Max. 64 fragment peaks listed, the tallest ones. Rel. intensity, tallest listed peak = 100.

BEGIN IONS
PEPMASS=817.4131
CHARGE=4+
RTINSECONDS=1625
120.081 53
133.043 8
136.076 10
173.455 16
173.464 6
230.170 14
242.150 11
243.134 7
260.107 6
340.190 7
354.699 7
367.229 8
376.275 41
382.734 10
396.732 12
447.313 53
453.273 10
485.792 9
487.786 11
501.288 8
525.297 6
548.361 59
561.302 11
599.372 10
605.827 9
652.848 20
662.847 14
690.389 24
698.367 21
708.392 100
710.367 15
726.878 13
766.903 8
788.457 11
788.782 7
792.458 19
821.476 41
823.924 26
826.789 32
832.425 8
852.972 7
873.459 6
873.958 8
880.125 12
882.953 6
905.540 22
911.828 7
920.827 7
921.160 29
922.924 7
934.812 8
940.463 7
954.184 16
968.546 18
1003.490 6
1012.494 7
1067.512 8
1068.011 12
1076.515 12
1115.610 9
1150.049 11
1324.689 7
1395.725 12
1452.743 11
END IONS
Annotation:
y4: 708.39
y3: 548.36
imm F: 120.08
y2: 447.31
y5: 821.48
y1: 376.28
b7: 905.54
b12(2+): 698.37
b6: 792.46
y6: 968.55
tag ion: 230.17
b11(2+): 662.85
b13(2+): 726.88
b20(2+): 1076.52
b12: 1395.73
b6(2+): 396.73
b20-17(2+): 1068.01
b21(2+): 1150.05
b8-18(2+): 487.79
b9-18(2+): 561.30
b13: 1452.74
b7(2+): 453.27
b10(2+): 605.83
y7: 1115.61
b15(2+): 832.43
b20-18(2+): 1067.51
b1: 367.23
imm C(cam): 133.04
b11: 1324.69
b5(2+): 340.19
y4(2+): 354.70
b17(2+): 940.46
b19(2+): 1012.49
b19-18(2+): 1003.49
b3: 525.30
b16(2+): 882.95
Peptide: [TMT6plex]-HTGPGILSM[Oxidation]ANAGPNTN[Deamidated]GSQFFIC[Carbamidomethyl]TAK[TMT6plex], probability 0.98
Elemental formula: C136[13C]8H226N36[15N]2O44S2
Calculated monoisotopic mass: 3265.6266 Da
Explained intensity: 66%
Bond coverage: 20 of 26
Organism: Homo sapiens
Stretches of unproven order: T2-G3, P4-G5, S8-A10, P14-N15, G18-S19

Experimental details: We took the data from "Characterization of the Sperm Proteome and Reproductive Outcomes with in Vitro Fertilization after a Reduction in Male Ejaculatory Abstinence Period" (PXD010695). The material is from Homo sapiens. Recorded for this sample: material: sperm from semen; clinical group: normal. The protein sample was treated with trypsin for digestion. Peptides were fragmented with HCD and the spectra were recorded on Orbitrap Fusion.